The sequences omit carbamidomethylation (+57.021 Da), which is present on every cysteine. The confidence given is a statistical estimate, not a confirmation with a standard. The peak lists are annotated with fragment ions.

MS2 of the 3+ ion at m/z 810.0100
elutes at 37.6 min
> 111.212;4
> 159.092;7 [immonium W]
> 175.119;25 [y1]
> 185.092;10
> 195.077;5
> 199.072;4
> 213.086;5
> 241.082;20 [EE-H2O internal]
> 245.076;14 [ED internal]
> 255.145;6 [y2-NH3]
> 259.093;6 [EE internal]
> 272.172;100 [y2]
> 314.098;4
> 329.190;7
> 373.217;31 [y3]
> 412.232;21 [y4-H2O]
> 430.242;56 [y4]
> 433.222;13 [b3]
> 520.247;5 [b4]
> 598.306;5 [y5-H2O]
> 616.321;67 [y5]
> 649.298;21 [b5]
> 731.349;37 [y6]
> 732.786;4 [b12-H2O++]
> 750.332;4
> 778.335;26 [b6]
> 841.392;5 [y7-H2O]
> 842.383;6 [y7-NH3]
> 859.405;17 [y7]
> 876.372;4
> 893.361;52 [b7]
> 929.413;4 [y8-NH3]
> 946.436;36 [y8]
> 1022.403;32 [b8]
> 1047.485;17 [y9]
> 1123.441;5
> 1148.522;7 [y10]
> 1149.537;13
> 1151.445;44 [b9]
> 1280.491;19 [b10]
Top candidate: REFSEEDEEETTSQDWGTPR - secure
Chemical formula: C100H146N28O43
Intensity explained: 91%
Backbone bonds with an ion: 17 of 19
Protein: Reticulon-2 (RTN2, O75298)
Organism: Homo sapiens
Measured neutral mass: 2427.008 Da
Residues the ladder does not order: R1-F3

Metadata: Taxon: Homo sapiens. Precursor fragmentation: HCD.